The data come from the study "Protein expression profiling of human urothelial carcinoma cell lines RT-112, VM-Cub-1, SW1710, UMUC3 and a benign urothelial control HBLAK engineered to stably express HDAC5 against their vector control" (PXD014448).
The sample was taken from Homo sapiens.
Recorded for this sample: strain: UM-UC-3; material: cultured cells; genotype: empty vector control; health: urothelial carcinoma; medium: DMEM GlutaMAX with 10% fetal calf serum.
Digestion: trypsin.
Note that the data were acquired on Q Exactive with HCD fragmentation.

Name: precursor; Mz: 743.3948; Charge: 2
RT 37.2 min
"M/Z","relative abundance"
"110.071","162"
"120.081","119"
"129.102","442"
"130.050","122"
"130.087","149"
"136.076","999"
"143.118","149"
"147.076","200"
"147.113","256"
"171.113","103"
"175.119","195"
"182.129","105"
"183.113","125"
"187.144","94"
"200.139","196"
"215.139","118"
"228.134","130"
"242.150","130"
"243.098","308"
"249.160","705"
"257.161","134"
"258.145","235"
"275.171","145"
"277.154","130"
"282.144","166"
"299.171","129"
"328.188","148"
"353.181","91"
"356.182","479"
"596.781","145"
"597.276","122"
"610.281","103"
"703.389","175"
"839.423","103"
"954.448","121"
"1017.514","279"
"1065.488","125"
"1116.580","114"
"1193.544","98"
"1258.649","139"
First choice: QVAAVGQEPQVFGR [0.90]
PTMs: none; Molecular formula: C65H104N20O20; Calculated mass: 1484.7736 Da; Precursor error: +1.0 ppm; Matched intensity: 23%; Protein match: Antigen peptide transporter 1 (TAP1, Q03518); Location: 580-593; Taxon: Homo sapiens; Measured neutral mass: 1484.775 Da; Order not shown by the fragments: Q1-V2, G6-E8, P9-G13
Peak assignments:
120.081 → imm. F
175.119 → y(1)
200.139 → a(2)
228.134 → b(2)
242.150 → internal VAA
282.144 → b(3)-NH3
299.171 → b(3)
353.181 → b(4)-NH3
703.389 → y(6)
1017.514 → y(9)
1116.580 → y(10)
1258.649 → y(12)